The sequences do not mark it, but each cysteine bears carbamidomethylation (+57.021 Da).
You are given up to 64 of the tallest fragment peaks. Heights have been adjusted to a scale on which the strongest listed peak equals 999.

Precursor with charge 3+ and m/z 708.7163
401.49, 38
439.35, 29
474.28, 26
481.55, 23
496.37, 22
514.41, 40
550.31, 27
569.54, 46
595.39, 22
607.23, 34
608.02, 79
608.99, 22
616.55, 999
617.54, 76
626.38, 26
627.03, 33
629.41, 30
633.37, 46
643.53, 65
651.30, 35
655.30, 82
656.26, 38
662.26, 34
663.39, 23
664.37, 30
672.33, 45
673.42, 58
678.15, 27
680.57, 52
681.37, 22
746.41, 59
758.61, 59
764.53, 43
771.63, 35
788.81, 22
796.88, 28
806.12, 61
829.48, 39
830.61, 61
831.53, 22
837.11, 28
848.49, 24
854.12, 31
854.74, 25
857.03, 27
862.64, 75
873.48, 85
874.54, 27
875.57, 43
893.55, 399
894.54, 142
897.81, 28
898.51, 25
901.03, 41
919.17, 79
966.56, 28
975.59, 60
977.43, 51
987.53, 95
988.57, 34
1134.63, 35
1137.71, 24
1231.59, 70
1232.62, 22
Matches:
#1 SVHLLTLEPFNDDEILLR: 99%
Modifications: none; Calculated mass: 2123.1263 Da; Precursor error: +0.4 ppm; Backbone bonds with an ion: 10 of 17; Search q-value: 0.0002; Protein: Alpha-mannosidase (LManV, Q9VLI0); Taxon: Drosophila melanogaster; Order taken from the database: S1-H3, T6-L7
Peak identities: y4 at 514.41 | b5 at 550.31 | y10^2 at 616.55 | b6-H2O at 633.37 | y5 at 643.53 | b7 at 764.53 | y7 at 873.48 | y7 M+1 at 874.54 | b8-H2O at 875.57 | b8 at 893.55 | b8 M+1 at 894.54 | y15^2 at 901.03 | b17^2 at 975.59 | y8 at 987.53 | y8 M+1 at 988.57 | y9 at 1134.63 | b10 at 1137.71 | y10 at 1231.59 | y10 M+1 at 1232.62

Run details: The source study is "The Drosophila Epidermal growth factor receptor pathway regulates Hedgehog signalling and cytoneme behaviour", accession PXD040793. Sample from Drosophila melanogaster. The protease here was trypsin. Spectra were acquired by CID fragmentation; the instrument was LTQ Orbitrap Velos. Fragment masses are of low resolution, good to about 0.5 m/z.